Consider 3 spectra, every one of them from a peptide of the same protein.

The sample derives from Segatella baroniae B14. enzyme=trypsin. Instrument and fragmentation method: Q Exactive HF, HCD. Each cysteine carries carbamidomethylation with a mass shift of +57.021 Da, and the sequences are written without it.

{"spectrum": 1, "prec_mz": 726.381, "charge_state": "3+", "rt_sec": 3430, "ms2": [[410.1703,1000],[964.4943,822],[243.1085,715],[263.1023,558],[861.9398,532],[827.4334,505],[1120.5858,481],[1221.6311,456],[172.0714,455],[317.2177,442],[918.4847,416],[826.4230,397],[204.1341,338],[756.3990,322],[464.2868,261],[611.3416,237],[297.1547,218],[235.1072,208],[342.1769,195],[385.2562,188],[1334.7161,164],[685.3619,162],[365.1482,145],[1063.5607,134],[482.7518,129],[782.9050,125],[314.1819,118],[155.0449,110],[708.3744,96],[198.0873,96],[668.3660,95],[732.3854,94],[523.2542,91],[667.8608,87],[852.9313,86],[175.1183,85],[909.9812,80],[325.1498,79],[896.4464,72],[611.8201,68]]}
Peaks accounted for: 175.12 y1, 385.26 y3, 685.36 y6, 756.40 y7, 827.43 y8, 964.49 y9, 482.75 y9 2+, 1063.56 y10, 1120.59 y11, 1221.63 y12, 1334.72 y13, 667.86 y13 2+, 732.39 y14 2+, 782.91 y15 2+, 826.42 y16 2+, 861.94 y17 2+, 918.48 y18 2+, 172.07 b2, 243.11 b3, 342.18 b4, 852.93 y17-H2O 2+, 155.04 b2-NH3, 325.15 b4-NH3, 314.18 a4, 668.37 y13 2+ iso1
Leading candidate: GNAVIASTELTGVHAAGNEPLR [99%]

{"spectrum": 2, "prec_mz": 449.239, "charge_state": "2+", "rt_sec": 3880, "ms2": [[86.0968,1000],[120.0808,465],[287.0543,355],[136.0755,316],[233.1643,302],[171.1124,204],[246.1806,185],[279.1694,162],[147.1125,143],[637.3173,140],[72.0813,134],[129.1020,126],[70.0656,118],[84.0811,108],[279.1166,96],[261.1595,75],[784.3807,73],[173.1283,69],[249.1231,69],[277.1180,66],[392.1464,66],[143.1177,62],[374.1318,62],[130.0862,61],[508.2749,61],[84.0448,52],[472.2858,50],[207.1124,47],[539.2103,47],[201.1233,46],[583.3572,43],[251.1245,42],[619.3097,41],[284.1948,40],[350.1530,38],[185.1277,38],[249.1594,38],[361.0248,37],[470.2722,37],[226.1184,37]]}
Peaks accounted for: 147.11 y1, 246.18 y2, 508.27 y4, 637.32 y5, 784.38 y6, 261.16 b2, 129.10 y1-H2O, 130.09 y1-NH3, 619.31 y5-H2O, 233.16 a2, 249.12 internal-FE-CO, 277.12 internal-FE, 374.13 internal-EFD-H2O, 392.15 internal-EFD, 539.21 internal-FEFD, 72.08 imm(V), 84.04 imm(E-H2O), 84.08 imm(K-NH3), 86.10 imm(L/I), 120.08 imm(F)
Leading candidate: LFEFDVK [99%]

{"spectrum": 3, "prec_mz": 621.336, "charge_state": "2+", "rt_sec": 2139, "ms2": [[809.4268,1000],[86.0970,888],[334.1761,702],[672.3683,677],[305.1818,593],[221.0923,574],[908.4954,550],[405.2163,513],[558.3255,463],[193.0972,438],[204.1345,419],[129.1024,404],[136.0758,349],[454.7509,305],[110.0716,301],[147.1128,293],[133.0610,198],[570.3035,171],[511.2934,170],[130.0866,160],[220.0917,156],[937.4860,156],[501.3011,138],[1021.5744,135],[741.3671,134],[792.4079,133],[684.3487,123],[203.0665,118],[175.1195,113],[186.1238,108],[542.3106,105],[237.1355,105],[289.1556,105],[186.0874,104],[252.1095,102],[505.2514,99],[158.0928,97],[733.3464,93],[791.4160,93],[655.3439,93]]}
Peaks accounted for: 147.11 y1, 204.13 y2, 305.18 y3, 501.30 y5, 558.33 y6, 672.37 y7, 809.43 y8, 405.22 y8 2+, 908.50 y9, 454.75 y9 2+, 1021.57 y10, 511.29 y10 2+, 221.09 b2, 334.18 b3, 570.30 b5, 684.35 b6, 741.37 b7, 937.49 b9, 129.10 y1-H2O, 130.09 y1-NH3, 186.12 y2-H2O, 655.34 y7-NH3, 791.42 y8-H2O, 193.10 a2, 542.31 a5, 237.14 internal-VH, 252.11 internal-HN, 86.10 imm(L/I), 110.07 imm(H), 136.08 imm(Y)
Leading candidate: GYIVHNGPVTGK [99%]

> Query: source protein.
Arabinoxylan arabinofuranohydrolase (PBR_0883, D7SFH6).

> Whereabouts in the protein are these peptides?
GYIVHNGPVTGK (176-187), LFEFDVK (198-204), GNAVIASTELTGVHAAGNEPLR (485-506).

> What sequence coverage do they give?
The peptides include 41 of the 558 residues of the protein (7%).